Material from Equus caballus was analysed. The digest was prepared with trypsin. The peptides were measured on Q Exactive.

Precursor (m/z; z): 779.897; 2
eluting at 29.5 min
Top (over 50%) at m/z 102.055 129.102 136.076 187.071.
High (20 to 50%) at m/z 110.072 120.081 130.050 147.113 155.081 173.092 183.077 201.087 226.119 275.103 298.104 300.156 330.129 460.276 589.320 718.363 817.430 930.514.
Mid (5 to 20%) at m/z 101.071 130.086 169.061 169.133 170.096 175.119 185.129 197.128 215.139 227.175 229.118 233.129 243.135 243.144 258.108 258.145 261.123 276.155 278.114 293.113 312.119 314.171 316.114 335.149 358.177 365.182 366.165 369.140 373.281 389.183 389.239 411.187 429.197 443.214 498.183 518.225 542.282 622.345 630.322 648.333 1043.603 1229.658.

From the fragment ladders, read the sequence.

Precursor at m/z 779.897 and 2+, hence neutral mass 1557.779 Da.

Take water plus a proton (19.018) as the start and read the y series from the C-terminus:
y1 147.113: +128.095 = K
y2 276.155: +129.042 = E
y3 389.239: +113.084 = L/I
y4 460.276: +71.037 = A
y5 589.320: +129.044 = E
y6 718.363: +129.043 = E
y7 817.430: +99.067 = V
y8 930.514: +113.084 = L/I
y9 1043.603: +113.089 = L/I
y11 1229.658: +186.055 = a gap that may be A + D, or E + G (this step gives no order)
From the last y ion to the intact peptide (MH+): 329.13 = a gap (residues unknown)

From a start of one proton (1.007), the b ions read from the N-terminal end:
b2 201.087: +200.080 = a gap that may be A + E (this step gives no order)
b3 330.129: +129.042 = E

From these steps alone: [gap 200.080]E[gap 186.055]LLVEEALEK. Mass does not tell L from I, so L stands for either.

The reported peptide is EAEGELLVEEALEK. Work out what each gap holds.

- EA: calculated 200.080, observed 200.080
- GE: calculated 186.064, observed 186.055
Calculated mass 1557.777 Da; observed 1557.779 Da.

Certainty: 0.99
Peaks accounted for: {"129.10": "y1-18", "102.06": "a1", "173.09": "a2", "201.09": "b2", "817.43": "y7", "183.08": "b2-18", "718.36": "y6", "298.10": "internal EGE-18", "147.11": "y1", "330.13": "b3", "460.28": "y4", "930.51": "y8", "300.16": "internal GEL", "589.32": "y5", "316.11": "internal EGE", "369.14": "b4-18", "258.15": "y2-18", "312.12": "b3-18", "276.16": "y2", "429.20": "internal EGEL", "498.18": "b5-18", "1043.60": "y9", "389.24": "y3", "130.09": "y1-17", "1229.66": "y11", "443.21": "internal EEAL", "258.11": "internal AEG", "314.17": "internal EAL"}